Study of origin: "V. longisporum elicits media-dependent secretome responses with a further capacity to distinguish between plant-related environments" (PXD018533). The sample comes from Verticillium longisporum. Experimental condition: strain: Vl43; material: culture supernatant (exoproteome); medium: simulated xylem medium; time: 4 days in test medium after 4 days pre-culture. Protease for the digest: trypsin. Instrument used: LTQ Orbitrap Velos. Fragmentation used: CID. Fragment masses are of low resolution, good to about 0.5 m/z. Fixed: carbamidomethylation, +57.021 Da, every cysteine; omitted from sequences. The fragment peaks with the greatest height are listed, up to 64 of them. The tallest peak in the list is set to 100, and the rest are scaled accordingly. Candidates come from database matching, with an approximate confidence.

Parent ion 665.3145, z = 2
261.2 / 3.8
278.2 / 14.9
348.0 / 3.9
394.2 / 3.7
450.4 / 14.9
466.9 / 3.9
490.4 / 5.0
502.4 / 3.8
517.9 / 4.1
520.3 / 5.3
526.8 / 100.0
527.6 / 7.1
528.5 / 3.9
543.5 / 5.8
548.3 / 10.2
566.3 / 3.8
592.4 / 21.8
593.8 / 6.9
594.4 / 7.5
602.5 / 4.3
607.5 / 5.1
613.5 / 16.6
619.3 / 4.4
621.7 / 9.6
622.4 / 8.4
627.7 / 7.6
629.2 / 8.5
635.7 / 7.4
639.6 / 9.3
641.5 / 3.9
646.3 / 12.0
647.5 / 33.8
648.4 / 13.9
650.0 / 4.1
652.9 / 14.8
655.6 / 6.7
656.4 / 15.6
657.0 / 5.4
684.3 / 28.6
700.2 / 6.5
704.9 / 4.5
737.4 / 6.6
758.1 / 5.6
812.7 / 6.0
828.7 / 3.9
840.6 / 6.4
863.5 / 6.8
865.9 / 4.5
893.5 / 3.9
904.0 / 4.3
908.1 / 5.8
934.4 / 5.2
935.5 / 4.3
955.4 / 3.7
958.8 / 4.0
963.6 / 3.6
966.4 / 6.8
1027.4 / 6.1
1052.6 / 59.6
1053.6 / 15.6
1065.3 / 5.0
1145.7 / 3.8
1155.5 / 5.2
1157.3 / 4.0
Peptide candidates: {"YNPDGVAYFQR": "99%"}
Mods: none
Precursor error: -0.4 ppm
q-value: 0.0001
Annotated peaks: 526.8: y9^2, 1052.6: y9, 684.3: y5, 613.5: y4, 1053.6: y9 13C, 656.4: parent-H2O^2, 450.4: y3, 278.2: b2, 646.3: b6, 863.5: b8-NH3, 840.6: y7, 490.4: b4, 261.2: b2-NH3